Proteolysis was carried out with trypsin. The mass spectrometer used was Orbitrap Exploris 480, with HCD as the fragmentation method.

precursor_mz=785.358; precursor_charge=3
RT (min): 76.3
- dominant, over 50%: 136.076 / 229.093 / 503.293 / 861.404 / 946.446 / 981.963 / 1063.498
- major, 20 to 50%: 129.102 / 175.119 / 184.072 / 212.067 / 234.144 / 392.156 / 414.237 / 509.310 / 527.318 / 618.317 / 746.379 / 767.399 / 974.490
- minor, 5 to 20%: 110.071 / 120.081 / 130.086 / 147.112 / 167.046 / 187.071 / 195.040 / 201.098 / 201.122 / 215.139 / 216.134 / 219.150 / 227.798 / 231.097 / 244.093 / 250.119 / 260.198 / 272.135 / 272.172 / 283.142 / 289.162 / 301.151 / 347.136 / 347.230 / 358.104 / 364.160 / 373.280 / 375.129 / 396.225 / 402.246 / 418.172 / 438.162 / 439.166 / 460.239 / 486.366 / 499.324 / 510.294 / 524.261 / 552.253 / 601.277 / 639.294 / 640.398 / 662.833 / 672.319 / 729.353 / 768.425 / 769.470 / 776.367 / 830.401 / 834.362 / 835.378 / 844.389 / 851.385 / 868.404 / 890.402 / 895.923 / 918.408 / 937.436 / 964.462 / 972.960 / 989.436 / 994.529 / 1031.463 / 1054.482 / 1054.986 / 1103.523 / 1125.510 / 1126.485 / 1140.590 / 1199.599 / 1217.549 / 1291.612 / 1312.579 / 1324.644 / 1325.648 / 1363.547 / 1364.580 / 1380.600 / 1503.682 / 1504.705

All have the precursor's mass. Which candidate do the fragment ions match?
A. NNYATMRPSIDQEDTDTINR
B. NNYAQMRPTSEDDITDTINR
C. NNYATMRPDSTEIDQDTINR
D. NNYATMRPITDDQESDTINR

Best fit: C

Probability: 0.99
Peak labels: 175.119 [y1] | 289.162 [y2] | 402.246 [y3] | 503.293 [y4] | 618.317 [y5] | 746.379 [y6] | 861.404 [y7] | 974.490 [y8] | 1103.523 [y9] | 1291.612 [y11] | 1503.682 [y13] | 830.401 [y14(2+)] | 895.923 [y15(2+)] | 946.446 [y16(2+)] | 981.963 [y17(2+)] | 1063.498 [y18(2+)] | 229.093 [b2] | 392.156 [b3] | 851.385 [b7] | 1380.600 [b12] | 272.135 [y2-NH3] | 301.151 [y5-NH3(2+)] | 729.353 [y6-NH3] | 844.389 [y7-NH3] | 937.436 [y16-H2O(2+)] | 972.960 [y17-H2O(2+)] | 1054.482 [y18-H2O(2+)] | 1054.986 [y18-NH3(2+)] | 212.067 [b2-NH3] | 375.129 [b3-NH3] | 834.362 [b7-NH3] | 1363.547 [b12-NH3] | 201.098 [a2] | 364.160 [a3] | 215.139 [int(TI)] | 231.097 [int(TE)] | 244.093 [int(DQ)] | 136.076 [Y immonium]